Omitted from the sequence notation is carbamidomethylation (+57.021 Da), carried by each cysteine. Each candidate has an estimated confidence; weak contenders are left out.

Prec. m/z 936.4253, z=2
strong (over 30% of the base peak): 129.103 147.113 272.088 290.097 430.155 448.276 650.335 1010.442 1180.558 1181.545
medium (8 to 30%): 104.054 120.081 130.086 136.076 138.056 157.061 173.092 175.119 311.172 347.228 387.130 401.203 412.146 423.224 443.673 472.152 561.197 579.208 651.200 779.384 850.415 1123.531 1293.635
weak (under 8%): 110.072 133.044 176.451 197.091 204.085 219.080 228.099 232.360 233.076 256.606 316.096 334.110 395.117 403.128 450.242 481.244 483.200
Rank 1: SSDMSAIGLCAESDTSLK
Confidence: near certain
Modifications: only the fixed ones | Chemical formula: C74H126N20O32S2 | Theoretical neutral mass: 1870.8288 Da | Explained intensity: 62% | Source protein: Solute-binding protein family 5 domain-containing protein (HMPREF9195_01998, A0AA87TE60) | Protein positions: 145-162 | Residues the ladder does not order: S1-D3, M4-A6, S13-D14, S16-L17
Assignments: 1180.558 y11, 290.097 b3, 650.335 y6, 272.088 b3-H2O, 147.113 y1, 1010.442 y9, 448.276 y4, 129.103 y1-H2O, 1293.635 y12, 779.384 y7, 561.197 b6-H2O, 130.086 y1-NH3, 347.228 y3, 850.415 y8, 579.208 b6, 1123.531 y10, 104.054 imm. M, 157.061 b2-H2O, 219.080 int. MS, 133.044 imm. C(cam), 316.096 int. SDM-H2O, 334.110 int. SDM, 403.128 b4-H2O

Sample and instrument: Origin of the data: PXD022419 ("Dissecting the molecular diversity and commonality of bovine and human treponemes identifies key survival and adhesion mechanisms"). Experimental condition: material: cell pellet. Proteins were subjected to digestion with trypsin. The instrument in this experiment was Q Exactive.